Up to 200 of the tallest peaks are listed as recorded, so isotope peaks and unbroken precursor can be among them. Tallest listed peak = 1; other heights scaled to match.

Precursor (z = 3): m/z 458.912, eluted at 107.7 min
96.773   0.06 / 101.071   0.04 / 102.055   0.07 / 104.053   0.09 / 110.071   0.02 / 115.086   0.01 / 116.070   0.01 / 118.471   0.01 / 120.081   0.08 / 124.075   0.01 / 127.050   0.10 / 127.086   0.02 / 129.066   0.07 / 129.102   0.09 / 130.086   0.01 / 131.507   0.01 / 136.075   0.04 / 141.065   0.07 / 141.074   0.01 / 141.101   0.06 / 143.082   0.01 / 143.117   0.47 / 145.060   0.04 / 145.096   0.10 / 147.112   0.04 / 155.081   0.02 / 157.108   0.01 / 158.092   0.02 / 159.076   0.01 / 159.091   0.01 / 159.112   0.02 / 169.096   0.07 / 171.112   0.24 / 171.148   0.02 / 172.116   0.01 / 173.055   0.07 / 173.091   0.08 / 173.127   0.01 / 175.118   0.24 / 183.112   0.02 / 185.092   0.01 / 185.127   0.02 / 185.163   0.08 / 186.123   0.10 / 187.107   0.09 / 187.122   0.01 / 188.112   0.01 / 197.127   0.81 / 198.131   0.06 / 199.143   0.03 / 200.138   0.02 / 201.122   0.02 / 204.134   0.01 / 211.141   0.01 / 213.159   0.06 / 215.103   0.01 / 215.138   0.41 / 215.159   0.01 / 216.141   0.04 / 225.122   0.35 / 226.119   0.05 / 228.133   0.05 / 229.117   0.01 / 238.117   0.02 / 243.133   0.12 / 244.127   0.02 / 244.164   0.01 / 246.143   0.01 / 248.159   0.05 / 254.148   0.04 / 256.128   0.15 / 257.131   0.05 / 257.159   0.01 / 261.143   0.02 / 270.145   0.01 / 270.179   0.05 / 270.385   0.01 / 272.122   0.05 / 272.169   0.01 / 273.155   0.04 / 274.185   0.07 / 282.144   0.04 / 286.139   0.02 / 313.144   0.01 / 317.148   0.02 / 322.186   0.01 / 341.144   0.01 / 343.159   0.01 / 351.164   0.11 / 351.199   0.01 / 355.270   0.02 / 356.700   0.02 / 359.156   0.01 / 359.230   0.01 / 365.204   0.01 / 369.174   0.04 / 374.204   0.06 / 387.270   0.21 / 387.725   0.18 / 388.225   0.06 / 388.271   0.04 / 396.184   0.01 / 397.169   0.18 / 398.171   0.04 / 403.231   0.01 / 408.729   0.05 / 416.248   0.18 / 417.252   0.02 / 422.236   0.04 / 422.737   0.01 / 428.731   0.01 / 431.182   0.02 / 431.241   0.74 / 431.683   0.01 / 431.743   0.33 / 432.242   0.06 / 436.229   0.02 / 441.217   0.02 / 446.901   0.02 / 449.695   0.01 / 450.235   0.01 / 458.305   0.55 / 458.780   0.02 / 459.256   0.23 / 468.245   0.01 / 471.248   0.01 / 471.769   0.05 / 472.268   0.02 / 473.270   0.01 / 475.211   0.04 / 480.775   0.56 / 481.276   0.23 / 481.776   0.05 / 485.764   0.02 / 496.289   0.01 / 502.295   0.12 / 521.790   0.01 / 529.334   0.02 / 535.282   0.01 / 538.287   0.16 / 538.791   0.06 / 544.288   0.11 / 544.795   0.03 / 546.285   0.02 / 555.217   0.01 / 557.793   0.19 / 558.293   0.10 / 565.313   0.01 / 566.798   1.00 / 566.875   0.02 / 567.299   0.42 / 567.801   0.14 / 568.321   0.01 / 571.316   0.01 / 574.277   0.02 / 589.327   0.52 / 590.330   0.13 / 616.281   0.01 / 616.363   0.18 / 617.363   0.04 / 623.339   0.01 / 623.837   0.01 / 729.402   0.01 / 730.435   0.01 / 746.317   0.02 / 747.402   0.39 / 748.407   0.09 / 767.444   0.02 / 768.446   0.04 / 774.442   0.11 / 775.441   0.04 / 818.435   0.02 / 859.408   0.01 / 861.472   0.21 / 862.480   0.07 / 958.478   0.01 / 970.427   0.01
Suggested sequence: ELGDVSK(cam)SDLVR, probable, 90%
Chemical formula: C57H99N17O22 | Intensity explained: 63% | Residues whose order the peaks leave open: none
Peaks accounted for:
y1 +R	175.12
y2 +V	274.19
y3 +L	387.27
y4 +D	502.30
y5 +S	589.33
y6 +K(cam)	774.44
y6++	387.73
y7 +S	861.47
y7++	431.24
y8++ +V	480.78
y9++ +D	538.29
y10++ +G	566.80
y11++ +L	623.34
b2 +EL	243.13
y1-H2O	157.11
y1-NH3	158.09
y2-NH3	257.16
y5-H2O	571.32
y7-H2O++	422.24
y8-H2O++	471.77
y10-H2O++	557.79
b2-H2O	225.12
b3-H2O	282.14
b4-H2O	397.17
a1	102.06
a2	215.14
internal-LG-CO	143.12
internal-GD-CO	145.06
internal-VS-CO	159.11
internal-VS-H2O	169.10
internal-LG	171.11
internal-GD	173.06
internal-LV-CO	185.16
internal-VS	187.11
internal-DL-CO	201.12
internal-LV	213.16
internal-DV	215.10
internal-DL	229.12
internal-GDV	272.12
internal-SK(cam)	273.16
internal-LGD	286.14
internal-GDVS	359.16
internal-VSK(cam)S	459.26
internal-SK(cam)SD	475.21
internal-LG iso1	172.12
internal-VS iso1	188.11
a2 iso1	216.14
y6++ iso1	388.23
y3 iso1	388.27
b4-H2O iso1	398.17
y7-H2O++ iso1	422.74
y7++ iso1	431.74
y7++ iso2	432.24
y8-H2O++ iso1	472.27
y8++ iso1	481.28
y8++ iso2	481.78
y9++ iso1	538.79
y10-H2O++ iso1	558.29
y10++ iso1	567.30
y10++ iso2	567.80
y5 iso1	590.33
y11++ iso1	623.84
y6 iso1	775.44
y7 iso1	862.48

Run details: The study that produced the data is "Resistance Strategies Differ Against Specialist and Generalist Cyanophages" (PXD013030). Experimental condition: organism: Synechococcus; treatment: cyanophage infection. Peptides were produced with trypsin as the protease. The spectra come from Q Exactive, and fragmentation was by HCD.